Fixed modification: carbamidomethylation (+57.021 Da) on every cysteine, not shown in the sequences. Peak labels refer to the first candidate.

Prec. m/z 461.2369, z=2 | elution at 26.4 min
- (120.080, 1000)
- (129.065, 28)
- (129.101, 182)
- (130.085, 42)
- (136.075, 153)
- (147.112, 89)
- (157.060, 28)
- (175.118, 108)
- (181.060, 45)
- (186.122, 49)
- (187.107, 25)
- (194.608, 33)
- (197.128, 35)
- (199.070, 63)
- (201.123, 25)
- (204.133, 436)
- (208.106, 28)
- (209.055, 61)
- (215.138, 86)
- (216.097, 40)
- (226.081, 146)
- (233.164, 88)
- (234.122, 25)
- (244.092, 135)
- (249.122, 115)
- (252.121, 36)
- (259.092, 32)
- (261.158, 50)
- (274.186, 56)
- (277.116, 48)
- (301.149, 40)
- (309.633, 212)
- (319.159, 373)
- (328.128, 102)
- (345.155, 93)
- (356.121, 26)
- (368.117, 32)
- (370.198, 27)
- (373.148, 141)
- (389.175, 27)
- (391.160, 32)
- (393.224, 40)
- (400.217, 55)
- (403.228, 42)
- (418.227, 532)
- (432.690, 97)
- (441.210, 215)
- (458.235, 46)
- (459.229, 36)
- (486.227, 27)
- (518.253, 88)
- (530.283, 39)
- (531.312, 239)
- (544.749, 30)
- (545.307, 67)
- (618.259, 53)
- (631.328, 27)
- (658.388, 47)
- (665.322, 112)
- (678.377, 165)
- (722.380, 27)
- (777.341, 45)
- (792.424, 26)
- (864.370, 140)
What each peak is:
- 147.11: y1 +K
- 204.13: y2 +G
- 319.16: y3 +D
- 418.23: y4 +V
- 531.31: y5 +I
- 678.38: y6 +F
- 792.42: y7 +N
- 244.09: b2 +EN
- 391.16: b3 +F
- 129.10: y1-H2O
- 130.09: y1-NH3
- 186.12: y2-H2O
- 187.11: y2-NH3
- 301.15: y3-H2O
- 400.22: y4-H2O
- 226.08: b2-H2O
- 373.15: b3-H2O
- 486.23: b4-H2O
- 216.10: a2
- 233.16: internal FI-CO
- 261.16: internal FI
- 120.08: imm. F
Leading candidate: ENFIVDGK (0.99)
Monoisotopic mass: 920.4603 Da | Precursor mass error: -1.2 ppm | Intensity explained: 59% | Bond coverage: 7 of 7 | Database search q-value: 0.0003 | Protein: tRNA (32-2'-O)-methyltransferase regulator THADA (CELE_Y92H12A.5, W6RTG0) | Location: 479-486 | Protein's organism: Caenorhabditis elegans | Neutral mass: 920.459 Da | Order taken from the database: none

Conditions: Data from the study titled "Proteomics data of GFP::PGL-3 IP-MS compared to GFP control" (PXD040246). Taxon: Caenorhabditis elegans. The sample: material: embryos; treatment: heat stress (26 °C); extract: GFP-Trap immunoprecipitation. Proteolytic enzyme: trypsin. Instrument: Orbitrap Exploris 480, HCD.